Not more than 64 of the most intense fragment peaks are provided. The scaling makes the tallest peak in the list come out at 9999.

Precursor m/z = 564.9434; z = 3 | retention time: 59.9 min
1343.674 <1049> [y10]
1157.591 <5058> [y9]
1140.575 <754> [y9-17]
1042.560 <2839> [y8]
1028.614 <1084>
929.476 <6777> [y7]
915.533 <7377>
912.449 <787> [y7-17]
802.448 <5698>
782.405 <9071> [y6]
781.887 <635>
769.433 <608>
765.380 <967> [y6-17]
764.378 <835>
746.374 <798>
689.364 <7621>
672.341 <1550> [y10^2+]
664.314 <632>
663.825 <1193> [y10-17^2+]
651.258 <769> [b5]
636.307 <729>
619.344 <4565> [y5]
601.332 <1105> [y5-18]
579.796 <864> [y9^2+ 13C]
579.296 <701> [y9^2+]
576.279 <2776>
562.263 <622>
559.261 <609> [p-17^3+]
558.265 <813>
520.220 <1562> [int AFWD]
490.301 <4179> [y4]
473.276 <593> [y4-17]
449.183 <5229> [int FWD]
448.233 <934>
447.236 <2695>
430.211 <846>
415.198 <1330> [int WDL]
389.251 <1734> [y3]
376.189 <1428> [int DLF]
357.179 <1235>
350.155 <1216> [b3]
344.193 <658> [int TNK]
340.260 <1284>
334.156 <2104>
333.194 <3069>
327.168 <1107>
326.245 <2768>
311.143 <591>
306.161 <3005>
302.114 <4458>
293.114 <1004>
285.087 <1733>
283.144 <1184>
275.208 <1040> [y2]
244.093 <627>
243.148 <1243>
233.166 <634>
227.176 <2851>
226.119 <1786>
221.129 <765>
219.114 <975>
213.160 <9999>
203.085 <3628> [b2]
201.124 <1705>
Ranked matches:
* MAFWDLFYETNKK (firm, 99%)
PTMs: none | Molecular formula: C81H113N17O21S | Theoretical neutral mass: 1691.8018 Da | Error: +3.9 ppm | Matched intensity: 44% | Bonds covered: 10 of 12 | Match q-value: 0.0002 | Order not fixed by the main ion series: M1-A2
Likely co-fragmented peptide: VLLLLENWK, 2+, precursor 564.35. Ions: b2 213.160, b3 326.245, y2 333.194, y3 447.236, y4 576.279, y5 689.364, y6 802.448, y7 915.533, y8 1028.614

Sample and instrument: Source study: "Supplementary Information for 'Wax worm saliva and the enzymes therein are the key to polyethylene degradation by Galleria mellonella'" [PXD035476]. Organism(s): Galleria mellonella. The sample: material: saliva; time: larva; medium: beeswax. The protease used was trypsin. The peptides were measured on Q Exactive HF.